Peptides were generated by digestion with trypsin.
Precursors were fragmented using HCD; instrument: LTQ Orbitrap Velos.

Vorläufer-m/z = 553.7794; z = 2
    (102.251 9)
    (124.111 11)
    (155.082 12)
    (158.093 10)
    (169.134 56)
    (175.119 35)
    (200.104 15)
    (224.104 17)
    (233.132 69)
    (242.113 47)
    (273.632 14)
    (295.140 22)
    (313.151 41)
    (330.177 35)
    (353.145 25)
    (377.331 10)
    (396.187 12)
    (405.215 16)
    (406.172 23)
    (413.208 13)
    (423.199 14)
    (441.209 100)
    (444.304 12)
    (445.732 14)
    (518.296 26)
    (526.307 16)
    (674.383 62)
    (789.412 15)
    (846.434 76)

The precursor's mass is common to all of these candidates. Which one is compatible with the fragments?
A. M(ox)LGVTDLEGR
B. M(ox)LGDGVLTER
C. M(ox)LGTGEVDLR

B, peptide M(ox)LGDGVLTER.

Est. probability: 0.99
Annotated peaks:
y8: 846.434
a2: 233.132
y6: 674.383
y1: 175.119
y4: 518.296
y3: 405.215
y7: 789.412
y1-NH3: 158.093